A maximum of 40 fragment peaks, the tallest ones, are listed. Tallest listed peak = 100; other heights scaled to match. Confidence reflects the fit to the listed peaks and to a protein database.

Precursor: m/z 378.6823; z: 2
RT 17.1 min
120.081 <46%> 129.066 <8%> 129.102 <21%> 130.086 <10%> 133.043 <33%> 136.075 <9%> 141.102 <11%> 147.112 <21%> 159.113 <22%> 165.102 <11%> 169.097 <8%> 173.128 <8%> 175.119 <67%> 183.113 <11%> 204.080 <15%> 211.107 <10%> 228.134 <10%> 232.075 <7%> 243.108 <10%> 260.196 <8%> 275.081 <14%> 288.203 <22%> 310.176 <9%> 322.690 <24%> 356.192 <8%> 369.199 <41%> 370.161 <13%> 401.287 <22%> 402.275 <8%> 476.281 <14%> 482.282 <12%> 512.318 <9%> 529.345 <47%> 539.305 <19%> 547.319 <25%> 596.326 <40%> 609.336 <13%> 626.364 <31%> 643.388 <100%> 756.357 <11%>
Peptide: C[Carbamidomethyl]GGLGHR (confident)
Theoretical neutral mass: 755.3497 Da
Error: +0.5 ppm
Matched intensity: 30%
Bonds covered: 5 of 6
From protein: Probable ATP-dependent RNA helicase DDX41 (DDX41, Q9UJV9)
Neutral mass: 755.350 Da
Peptide ends: one end was not made by the enzyme
Order not fixed by the main ion series: G5-H6
Assignments: 133.043 a1; 175.119 y1; 228.134 int(GGL); 275.081 b3; 369.199 y3; 482.282 y4; 539.305 y5; 596.326 y6; 756.357 precursor

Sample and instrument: The sample was prepared from Homo sapiens. Proteins were cut into peptides with trypsin. Tandem mass spectra were obtained on Orbitrap Exploris 480 by means of HCD fragmentation.